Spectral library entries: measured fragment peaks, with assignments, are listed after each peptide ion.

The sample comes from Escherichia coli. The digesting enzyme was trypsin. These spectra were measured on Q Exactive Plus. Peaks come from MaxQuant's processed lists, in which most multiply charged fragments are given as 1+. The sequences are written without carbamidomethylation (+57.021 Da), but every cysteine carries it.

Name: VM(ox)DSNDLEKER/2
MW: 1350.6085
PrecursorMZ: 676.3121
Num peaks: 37
121.899 1
136.063 1
155.080 1
155.117 2
158.427 2
158.439 4
166.087 15
175.119 8 y1
179.911 1
183.113 1 b2-CH4SO
186.445 1
193.169 1
201.231 1
213.947 1
247.112 7 b2
255.461 1
259.568 1
280.104 1
331.975 1
362.140 2 b3
432.258 2 y3
561.303 2 y4
632.262 2
633.742 6
635.305 1
635.797 4
667.787 2 precursor-NH3²⁺
674.382 4 y5
904.471 2
990.485 4 y8
1105.510 23 y9
1122.209 2
1188.550 9 y10-CH4SO
1252.557 19 y10
1287.618 67
1351.610 100 precursor
1366.567 2
Estimated confidence: 0.99